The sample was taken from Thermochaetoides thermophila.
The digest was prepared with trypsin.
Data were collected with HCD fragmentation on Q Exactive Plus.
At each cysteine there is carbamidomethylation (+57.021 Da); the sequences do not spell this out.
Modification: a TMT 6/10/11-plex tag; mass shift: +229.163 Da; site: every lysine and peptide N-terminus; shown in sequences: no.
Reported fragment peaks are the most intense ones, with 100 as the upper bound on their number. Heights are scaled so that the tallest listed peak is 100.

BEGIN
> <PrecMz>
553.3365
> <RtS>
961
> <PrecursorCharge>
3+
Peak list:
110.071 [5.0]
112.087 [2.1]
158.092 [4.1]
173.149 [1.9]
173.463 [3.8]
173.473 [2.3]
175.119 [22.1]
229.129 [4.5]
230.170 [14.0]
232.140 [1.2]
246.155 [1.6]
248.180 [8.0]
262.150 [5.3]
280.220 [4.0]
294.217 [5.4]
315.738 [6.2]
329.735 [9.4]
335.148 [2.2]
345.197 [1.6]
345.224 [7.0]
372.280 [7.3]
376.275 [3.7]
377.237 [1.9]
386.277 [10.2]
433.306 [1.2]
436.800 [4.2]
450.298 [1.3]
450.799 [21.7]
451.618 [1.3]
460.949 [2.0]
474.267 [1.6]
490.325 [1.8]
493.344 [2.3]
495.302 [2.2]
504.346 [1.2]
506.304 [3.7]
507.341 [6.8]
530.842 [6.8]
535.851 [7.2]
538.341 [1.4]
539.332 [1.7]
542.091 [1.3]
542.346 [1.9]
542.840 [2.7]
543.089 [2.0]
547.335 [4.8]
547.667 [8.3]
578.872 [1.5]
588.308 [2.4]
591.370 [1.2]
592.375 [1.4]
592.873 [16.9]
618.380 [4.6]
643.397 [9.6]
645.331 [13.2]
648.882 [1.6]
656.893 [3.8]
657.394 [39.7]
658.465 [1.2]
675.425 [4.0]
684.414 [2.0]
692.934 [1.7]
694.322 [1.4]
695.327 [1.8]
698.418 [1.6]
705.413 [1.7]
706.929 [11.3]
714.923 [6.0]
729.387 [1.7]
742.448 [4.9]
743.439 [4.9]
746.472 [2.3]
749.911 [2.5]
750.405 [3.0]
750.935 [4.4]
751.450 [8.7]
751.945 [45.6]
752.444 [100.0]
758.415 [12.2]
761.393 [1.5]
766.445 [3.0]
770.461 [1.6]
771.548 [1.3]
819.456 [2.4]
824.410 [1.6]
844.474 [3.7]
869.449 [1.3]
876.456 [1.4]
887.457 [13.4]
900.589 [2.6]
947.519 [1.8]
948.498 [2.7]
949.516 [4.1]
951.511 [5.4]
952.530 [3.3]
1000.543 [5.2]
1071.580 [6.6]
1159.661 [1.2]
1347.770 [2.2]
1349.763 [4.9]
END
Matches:
1. KAIEIGNEVAR - confident
PTMs: only the fixed ones
Formula: C67[13C]8H130N18[15N]2O21
Calculated mass: 1656.9928 Da
Bonds covered: 10 of 10
Source protein: ATP-grasp domain-containing protein (CTHT_0064190, G0SEL7)
Organism: Chaetomium thermophilum
Peak annotations:
- imm. R-NH3, 112.087
- y_1-NH3, 158.092
- y_1, 175.119
- y_2-NH3, 229.129
- whole tag, 230.170
- y_2, 246.155
- b_1²⁺, 294.217
- b_2²⁺, 329.735
- y_3, 345.224
- b_3²⁺, 386.277
- b_4²⁺, 450.799
- y_4, 474.267
- b_5²⁺, 507.341
- b_6²⁺, 535.851
- p-H2O³⁺, 547.335
- p-NH3³⁺, 547.667
- y_5, 588.308
- b_7²⁺, 592.873
- y_6, 645.331
- b_8-NH3²⁺, 648.882
- b_8²⁺, 657.394
- b_2, 658.465
- b_9-NH3²⁺, 698.418
- b_9²⁺, 706.929
- b_10²⁺, 742.448
- y_7, 758.415
- b_3, 771.548
- y_8-H2O, 869.449
- y_8, 887.457
- b_4, 900.589
- y_9, 1000.543
- y_10, 1071.580